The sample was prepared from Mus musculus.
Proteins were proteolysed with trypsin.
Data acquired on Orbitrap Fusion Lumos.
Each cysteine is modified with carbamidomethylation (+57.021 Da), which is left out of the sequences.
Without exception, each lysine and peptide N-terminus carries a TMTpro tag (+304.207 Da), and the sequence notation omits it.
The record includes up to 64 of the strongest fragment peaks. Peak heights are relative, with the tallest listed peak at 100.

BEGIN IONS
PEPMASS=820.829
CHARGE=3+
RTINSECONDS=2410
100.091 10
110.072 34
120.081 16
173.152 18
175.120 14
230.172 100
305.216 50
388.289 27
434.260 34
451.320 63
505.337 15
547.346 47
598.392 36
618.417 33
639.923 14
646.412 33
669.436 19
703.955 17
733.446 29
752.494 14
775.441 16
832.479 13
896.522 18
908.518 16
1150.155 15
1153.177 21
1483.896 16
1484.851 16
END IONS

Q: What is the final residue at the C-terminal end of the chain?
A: Lysine, K.

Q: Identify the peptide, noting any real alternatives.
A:
1. ELVSLKQEQQAFK - 99%

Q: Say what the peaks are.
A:
120.08 immonium F
305.22 tag ion
434.26 b1
451.32 y1
547.35 b2
598.39 y2
618.42 a3
639.92 b6(2+)
646.41 b3
669.44 y3
703.96 b7(2+)
733.45 b4
896.52 b10(2+)
908.52 y5-NH3

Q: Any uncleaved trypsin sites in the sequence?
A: The count is 1, after K6.

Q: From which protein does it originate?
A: Cytoskeleton-associated protein 4 (Ckap4, Q8BMK4), residues 307 to 319.